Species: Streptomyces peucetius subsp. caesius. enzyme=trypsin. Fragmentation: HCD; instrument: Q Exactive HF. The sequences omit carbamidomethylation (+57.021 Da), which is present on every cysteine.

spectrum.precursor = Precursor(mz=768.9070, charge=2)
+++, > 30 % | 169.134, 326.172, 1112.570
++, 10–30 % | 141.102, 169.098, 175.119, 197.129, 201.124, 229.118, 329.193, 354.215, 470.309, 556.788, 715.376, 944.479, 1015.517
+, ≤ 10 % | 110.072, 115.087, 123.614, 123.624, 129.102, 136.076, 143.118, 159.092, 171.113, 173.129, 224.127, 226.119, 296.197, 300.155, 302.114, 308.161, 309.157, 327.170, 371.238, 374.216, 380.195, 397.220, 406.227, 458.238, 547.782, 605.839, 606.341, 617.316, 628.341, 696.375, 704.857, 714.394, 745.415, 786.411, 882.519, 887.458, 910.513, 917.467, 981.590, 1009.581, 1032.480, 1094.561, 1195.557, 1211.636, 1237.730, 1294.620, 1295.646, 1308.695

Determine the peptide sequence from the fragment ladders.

Neutral precursor mass: 1535.799 Da, from m/z 768.9070 at charge 2+.

y ladder, read from the C-terminal end, beginning with water plus a proton (19.018):
y1 175.119: +156.101 = R
y3 329.193: +154.074 = a gap that may be G + P (this step gives no order)
y4 458.238: +129.045 = E
y6 628.341: +170.103 = a gap that may be A + V, or G + L/I (this step gives no order)
y7 715.376: +87.035 = S
y8 786.411: +71.035 = A
y9 887.458: +101.047 = T
y10 944.479: +57.021 = G
y11 1015.517: +71.038 = A
y12 1112.570: +97.053 = P
y13 1211.636: +99.066 = V
y14 1308.695: +97.059 = P
From the final y ion to the full peptide (MH+): 228.11 = a gap that may be D + L/I, or E + V, or M + P (this step gives no order)

b-ion ladder, read starting at the N-terminus, from a single proton (1.007):
b2 229.118: +228.111 = a gap that may be D + L/I, or E + V, or M + P (this step gives no order)
b3 326.172: +97.054 = P

These steps get as far as (228.111 Da)PVPAGTAS(170.103 Da)E(154.074 Da)R, leaving the gaps open.

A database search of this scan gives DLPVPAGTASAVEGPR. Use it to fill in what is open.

Gap 228.111 -> DL (228.111)
Gap 170.103 -> AV (170.106)
Gap 154.074 -> GP (154.074)
The peptide's calculated mass is 1535.794 Da.

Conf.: firm, 99%
Assigned peaks: 175.119: y1; 329.193: y3; 458.238: y4; 628.341: y6; 715.376: y7; 786.411: y8; 887.458: y9; 944.479: y10; 1015.517: y11; 1112.570: y12; 556.788: y12^2+; 1211.636: y13; 1308.695: y14; 229.118: b2; 326.172: b3; 1094.561: y12-H2O; 547.782: y12-H2O^2+; 308.161: b3-H2O; 201.124: a2; 141.102: internal-PA-CO; 143.118: internal-AV-CO; 169.098: internal-PA; 169.134: internal-PV-CO; 171.113: internal-AV; 197.129: internal-PV; 226.119: internal-PAG; 300.155: internal-AVE
Probably mixed in: RAGISAGTPVVVYDGDKGWGAAR (3+), giving 374.216: y4; 617.316: y6; 714.394: b8; 745.415: y7; 910.513: b10; 1009.581: b11; 1032.480: y10; 1294.620: y12